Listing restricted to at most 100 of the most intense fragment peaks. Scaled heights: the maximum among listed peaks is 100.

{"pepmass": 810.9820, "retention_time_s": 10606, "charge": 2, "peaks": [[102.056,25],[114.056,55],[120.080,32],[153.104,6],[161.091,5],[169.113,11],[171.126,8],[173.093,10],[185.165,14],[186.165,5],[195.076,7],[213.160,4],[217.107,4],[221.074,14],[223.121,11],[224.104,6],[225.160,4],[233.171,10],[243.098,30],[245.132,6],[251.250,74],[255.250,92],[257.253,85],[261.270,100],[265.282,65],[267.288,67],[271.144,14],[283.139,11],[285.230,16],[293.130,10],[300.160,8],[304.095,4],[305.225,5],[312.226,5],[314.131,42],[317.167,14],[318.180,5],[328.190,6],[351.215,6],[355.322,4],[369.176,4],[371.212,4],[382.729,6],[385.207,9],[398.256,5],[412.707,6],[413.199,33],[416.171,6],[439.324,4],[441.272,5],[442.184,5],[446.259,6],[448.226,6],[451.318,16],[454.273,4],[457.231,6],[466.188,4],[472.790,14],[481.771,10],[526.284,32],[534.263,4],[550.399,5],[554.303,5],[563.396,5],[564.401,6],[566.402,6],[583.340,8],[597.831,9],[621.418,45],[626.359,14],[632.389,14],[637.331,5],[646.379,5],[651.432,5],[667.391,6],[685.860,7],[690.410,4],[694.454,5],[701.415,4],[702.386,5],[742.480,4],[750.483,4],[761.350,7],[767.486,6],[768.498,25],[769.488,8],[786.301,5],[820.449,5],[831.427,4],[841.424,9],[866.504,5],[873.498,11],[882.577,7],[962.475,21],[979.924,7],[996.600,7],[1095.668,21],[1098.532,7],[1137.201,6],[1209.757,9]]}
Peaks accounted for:
| m/z | ion |
|---|---|
| 451.318 | y1 |
| 564.401 | y2 |
| 621.418 | y3 |
| 768.498 | y4 |
| 996.600 | y6 |
| 1095.668 | y7 |
| 114.056 | b1 |
| 243.098 | b2 |
| 314.131 | b3 |
| 413.199 | b4 |
| 526.284 | b5 |
| 750.483 | y4-H2O |
| 385.207 | a4 |
| 312.226 | internal VLV |
| 318.180 | internal LFG |
| 441.272 | internal LVDL |
| 102.056 | imm E |
| 120.080 | imm F |
Best hit: [Acetyl]-AEAVLVDLFGLK[TMTpro], very strong, 99%
Mods: acetylation on the N-terminus and a TMTpro tag on K12
Molecular formula: C70[13C]7H126N14[15N]2O21
Precursor mass error: +2.2 ppm
Explained intensity: 28%
Bond coverage: 10 of 11
Neutral mass: 1619.949 Da
Order not fixed by the main ion series: D7-L8

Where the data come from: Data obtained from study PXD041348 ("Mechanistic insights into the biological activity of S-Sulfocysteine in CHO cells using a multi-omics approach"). The analysed material came from Cricetulus griseus. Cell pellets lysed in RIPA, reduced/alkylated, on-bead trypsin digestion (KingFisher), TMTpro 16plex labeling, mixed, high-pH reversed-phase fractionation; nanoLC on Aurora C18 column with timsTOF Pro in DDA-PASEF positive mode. Enzyme: trypsin. Data acquired on timsTOF Pro.